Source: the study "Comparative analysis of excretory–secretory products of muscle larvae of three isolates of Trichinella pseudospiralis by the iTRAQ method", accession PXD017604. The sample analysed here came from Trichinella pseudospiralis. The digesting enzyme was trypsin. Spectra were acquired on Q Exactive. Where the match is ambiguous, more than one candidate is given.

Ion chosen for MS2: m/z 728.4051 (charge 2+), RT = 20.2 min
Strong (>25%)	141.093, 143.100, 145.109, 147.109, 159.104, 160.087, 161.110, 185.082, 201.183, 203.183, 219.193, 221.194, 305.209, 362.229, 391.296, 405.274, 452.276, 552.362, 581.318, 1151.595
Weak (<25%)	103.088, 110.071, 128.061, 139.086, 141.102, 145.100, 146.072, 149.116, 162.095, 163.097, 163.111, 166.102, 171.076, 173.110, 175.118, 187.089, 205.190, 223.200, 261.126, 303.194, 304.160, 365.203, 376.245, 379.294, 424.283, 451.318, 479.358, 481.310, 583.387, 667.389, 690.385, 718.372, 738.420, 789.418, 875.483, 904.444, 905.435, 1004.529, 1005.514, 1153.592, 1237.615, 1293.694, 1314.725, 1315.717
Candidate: [iTRAQ8plex]-FEHADTK[iTRAQ8plex]
Reliability: 99%
Could also be: none
Modifications: an iTRAQ 8-plex tag on the N-terminus and an iTRAQ 8-plex tag on K7
Formula: C51[13C]14H102N16[15N]2O19
Calculated monoisotopic mass: 1454.7979 Da
Share of listed intensity explained: 22%
Backbone bonds with an ion: 6 of 6
Precursor neutral mass: 1454.796 Da
Annotation:
intact tag	305.21
b1	452.28
b2	581.32
y2	552.36
b5	904.44
Imm-H	110.07
y5	875.48
b3	718.37
y1	451.32
a1	424.28
y4	738.42
y3	667.39
a3	690.39
b4	789.42
y6	1004.53